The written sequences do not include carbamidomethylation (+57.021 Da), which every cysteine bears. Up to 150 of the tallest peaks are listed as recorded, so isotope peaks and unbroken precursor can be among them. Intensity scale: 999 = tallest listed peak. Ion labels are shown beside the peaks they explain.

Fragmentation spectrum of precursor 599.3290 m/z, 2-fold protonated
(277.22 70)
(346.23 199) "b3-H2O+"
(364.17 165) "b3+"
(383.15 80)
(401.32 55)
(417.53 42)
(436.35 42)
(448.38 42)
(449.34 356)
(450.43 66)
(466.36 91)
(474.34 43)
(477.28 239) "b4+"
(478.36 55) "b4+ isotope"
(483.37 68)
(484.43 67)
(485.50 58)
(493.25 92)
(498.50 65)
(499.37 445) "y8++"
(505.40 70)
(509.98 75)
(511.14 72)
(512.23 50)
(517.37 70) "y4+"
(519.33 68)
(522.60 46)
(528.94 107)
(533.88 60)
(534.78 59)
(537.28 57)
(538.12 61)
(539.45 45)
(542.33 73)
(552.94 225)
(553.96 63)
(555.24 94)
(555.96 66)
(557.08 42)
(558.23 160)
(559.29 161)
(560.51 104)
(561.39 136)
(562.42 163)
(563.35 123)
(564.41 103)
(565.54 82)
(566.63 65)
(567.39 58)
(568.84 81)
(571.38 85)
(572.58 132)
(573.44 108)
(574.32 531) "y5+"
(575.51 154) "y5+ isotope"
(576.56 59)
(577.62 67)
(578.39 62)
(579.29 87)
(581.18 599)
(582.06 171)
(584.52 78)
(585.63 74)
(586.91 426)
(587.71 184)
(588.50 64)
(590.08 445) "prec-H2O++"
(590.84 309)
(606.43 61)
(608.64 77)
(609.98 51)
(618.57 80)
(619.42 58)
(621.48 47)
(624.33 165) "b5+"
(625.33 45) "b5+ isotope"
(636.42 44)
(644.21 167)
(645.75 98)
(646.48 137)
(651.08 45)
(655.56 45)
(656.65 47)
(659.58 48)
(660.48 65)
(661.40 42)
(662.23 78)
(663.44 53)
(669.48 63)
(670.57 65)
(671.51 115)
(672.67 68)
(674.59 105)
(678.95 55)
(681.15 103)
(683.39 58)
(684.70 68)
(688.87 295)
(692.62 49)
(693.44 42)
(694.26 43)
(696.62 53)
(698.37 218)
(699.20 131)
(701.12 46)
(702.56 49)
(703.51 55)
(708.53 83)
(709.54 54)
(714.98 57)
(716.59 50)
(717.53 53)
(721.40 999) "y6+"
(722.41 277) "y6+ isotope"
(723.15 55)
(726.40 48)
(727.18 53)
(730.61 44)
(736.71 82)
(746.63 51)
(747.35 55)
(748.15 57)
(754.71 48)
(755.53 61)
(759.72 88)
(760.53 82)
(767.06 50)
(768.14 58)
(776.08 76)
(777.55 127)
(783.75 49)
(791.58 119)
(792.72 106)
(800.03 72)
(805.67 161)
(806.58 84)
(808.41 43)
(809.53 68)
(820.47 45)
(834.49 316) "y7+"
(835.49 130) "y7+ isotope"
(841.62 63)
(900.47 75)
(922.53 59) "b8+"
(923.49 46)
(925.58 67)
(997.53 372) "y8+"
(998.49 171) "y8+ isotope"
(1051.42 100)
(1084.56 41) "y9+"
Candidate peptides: {"LSYIFGQLEK": "99%"}
Mods: none; Calculated mass: 1196.6441 Da; Share of listed intensity explained: 29%; Bonds covered: 7 of 9; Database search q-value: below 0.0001; Neutral mass: 1196.643 Da; Order not fixed by the main ion series: Q7-L8, E9-K10

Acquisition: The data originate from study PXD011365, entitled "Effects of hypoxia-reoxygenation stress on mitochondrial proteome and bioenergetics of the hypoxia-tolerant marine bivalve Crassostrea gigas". Biological source: Magallana gigas. The digestion used trypsin. MS2 resolution: low (0.5 m/z tolerance).